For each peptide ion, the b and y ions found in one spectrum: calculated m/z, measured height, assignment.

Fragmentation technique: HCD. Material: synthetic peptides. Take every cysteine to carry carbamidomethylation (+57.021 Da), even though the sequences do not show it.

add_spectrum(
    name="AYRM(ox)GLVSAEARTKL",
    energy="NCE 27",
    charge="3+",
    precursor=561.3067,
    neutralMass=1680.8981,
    MZ=np.array([132.102, 294.695, 354.679, 394.735, 404.213, 438.251, 487.785, 588.383, 661.338, 708.350, 711.862, 717.425, 775.909, 788.462, 807.418, 875.495, 894.450, 974.563]),
    ab=np.array([77, 22, 28, 15, 16, 70, 28, 29, 13, 67, 16, 45, 49, 52, 37, 100, 21, 17]),
    annotation=["y1", "y5++", "b6++", "y7++", "b7++", "y8++", "y9++", "y5", "b12++", "b6", "b13++", "y6", "b14++", "y7", "b7", "y8", "b8", "y9"]
)

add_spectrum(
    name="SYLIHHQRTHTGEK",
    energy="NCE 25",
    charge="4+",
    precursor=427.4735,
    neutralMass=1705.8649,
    MZ=np.array([147.113, 251.103, 276.155, 364.187, 365.188, 410.874, 434.225, 448.569, 477.271, 478.749, 486.264, 520.927, 540.618, 547.279, 571.283, 615.808, 672.350, 728.892]),
    ab=np.array([14, 32, 3, 7, 3, 42, 3, 19, 6, 5, 100, 2, 23, 19, 2, 37, 7, 1]),
    annotation=["y1", "b2", "y2", "b3", "y9+++", "y10+++", "y4", "y11+++", "b4", "y8++", "y12+++", "b13+++", "y13+++", "y9++", "y5", "y10++", "y11++", "y12++"]
)

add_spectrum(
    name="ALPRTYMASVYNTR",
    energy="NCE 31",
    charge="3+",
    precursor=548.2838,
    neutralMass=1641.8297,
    MZ=np.array([175.119, 185.128, 276.167, 326.674, 390.210, 417.221, 438.282, 496.255, 553.273, 652.341, 684.342, 702.393, 729.862, 739.373, 810.410, 833.434, 904.471, 941.451, 991.503, 1090.571]),
    ab=np.array([4, 9, 3, 1, 8, 1, 1, 1, 40, 10, 100, 6, 61, 14, 8, 7, 6, 1, 5, 2]),
    annotation=["y1", "b2", "y2", "y5++", "y3", "b7++", "b4", "b9++", "y4", "y5", "b12++", "b6", "y12++", "y6", "y7", "b7", "b8", "y8", "b9", "b10"]
)

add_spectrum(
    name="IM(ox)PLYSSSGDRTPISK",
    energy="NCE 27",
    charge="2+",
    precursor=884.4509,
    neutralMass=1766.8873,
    MZ=np.array([147.113, 234.145, 261.127, 471.264, 649.323, 701.430, 754.391, 827.909, 1047.543, 1134.575, 1297.638, 1324.620, 1507.775, 1534.757]),
    ab=np.array([9, 10, 20, 3, 5, 5, 100, 5, 10, 21, 17, 11, 43, 3]),
    annotation=["y1", "y2", "b2", "b4", "y12++", "y6", "y14++", "y15++", "y10", "y11", "y12", "b12", "y14", "b14"]
)

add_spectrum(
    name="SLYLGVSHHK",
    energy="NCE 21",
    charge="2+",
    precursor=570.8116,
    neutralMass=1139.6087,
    MZ=np.array([147.113, 201.123, 284.172, 364.187, 389.222, 421.231, 470.754, 477.271, 508.263, 527.296, 534.292, 607.331, 633.361, 664.353, 720.393, 777.437, 857.452, 940.500, 994.510]),
    ab=np.array([11, 28, 20, 65, 8, 7, 100, 16, 26, 4, 6, 14, 7, 94, 2, 48, 10, 37, 13]),
    annotation=["y1", "b2", "y2", "b3", "y7++", "y3", "y8++", "b4", "y4", "y9++", "b5", "y5", "b6", "y6", "b7", "y7", "b8", "y8", "b9"]
)

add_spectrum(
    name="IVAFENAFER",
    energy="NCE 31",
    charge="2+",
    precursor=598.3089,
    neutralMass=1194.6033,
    MZ=np.array([175.119, 213.160, 284.197, 304.162, 431.265, 451.230, 456.714, 492.233, 522.267, 541.767, 560.308, 636.310, 765.353, 912.421, 983.458, 1082.526]),
    ab=np.array([6, 33, 9, 2, 1, 4, 2, 1, 4, 1, 1, 16, 21, 28, 100, 10]),
    annotation=["y1", "b2", "b3", "y2", "b4", "y3", "y7++", "y8++", "y4", "y9++", "b5", "y5", "y6", "y7", "y8", "y9"]
)

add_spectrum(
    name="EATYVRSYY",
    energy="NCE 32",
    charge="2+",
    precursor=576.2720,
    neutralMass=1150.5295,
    MZ=np.array([182.081, 201.087, 302.135, 345.145, 425.708, 432.177, 588.278, 687.346, 720.367, 807.400, 850.409, 951.457, 970.463, 1022.494]),
    ab=np.array([33, 18, 5, 4, 2, 1, 54, 100, 2, 4, 66, 68, 5, 8]),
    annotation=["y1", "b2", "b3", "y2", "y6++", "y3", "y4", "y5", "b6", "b7", "y6", "y7", "b8", "y8"]
)